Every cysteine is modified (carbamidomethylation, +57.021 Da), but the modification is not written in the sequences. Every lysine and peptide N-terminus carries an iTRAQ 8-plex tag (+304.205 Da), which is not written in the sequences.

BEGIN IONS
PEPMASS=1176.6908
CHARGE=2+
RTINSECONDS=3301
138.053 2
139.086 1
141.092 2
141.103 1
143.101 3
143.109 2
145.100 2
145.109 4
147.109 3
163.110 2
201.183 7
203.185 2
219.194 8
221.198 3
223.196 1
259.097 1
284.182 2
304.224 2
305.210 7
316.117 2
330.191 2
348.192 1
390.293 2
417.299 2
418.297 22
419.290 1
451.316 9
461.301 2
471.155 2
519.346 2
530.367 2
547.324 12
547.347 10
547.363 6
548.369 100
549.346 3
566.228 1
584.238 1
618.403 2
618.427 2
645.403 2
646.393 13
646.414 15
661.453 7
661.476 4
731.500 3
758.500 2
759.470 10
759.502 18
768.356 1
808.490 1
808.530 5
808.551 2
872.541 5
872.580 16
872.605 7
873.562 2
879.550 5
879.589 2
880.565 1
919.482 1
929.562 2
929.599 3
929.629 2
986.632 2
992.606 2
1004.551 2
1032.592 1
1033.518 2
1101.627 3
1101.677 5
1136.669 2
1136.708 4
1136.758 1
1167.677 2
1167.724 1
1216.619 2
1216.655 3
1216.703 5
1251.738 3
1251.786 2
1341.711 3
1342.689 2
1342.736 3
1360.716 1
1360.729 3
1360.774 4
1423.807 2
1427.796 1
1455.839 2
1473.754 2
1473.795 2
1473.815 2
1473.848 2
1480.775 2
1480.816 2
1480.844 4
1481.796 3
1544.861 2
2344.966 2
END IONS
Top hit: IEVLLGGDDGSLAFIPK (confidence 99%)
Calculated monoisotopic mass: 2351.3562 Da | Error: +4.6 ppm | Bond coverage: 15 of 16 | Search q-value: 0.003 | Precursor neutral mass: 2351.367 Da
Annotated peaks:
* 418.30 = b1
* 451.32 = y1
* 519.35 = a2
* 547.35 = b2
* 548.37 = y2
* 618.40 = a3
* 646.41 = b3
* 661.45 = y3
* 731.50 = a4
* 759.50 = b4
* 808.53 = y4
* 872.58 = b5
* 879.55 = y5
* 929.60 = b6
* 986.63 = b7
* 1101.63 = b8
* 1136.71 = y8
* 1167.68 = precursor-H2O(2+)
* 1216.66 = b9
* 1251.74 = y9
* 1342.74 = b11-H2O
* 1360.73 = b11
* 1473.82 = b12
* 1480.78 = y12
* 1544.86 = b13

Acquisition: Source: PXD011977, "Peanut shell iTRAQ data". The biological material was derived from Arachis hypogaea. Recorded for this sample: run type: fraction series; material: shell; extract: high-pH reversed-phase peptide fraction; itraq channels: mixed treatment conditions. The proteins were cleaved with trypsin. The data come from TripleTOF 5600.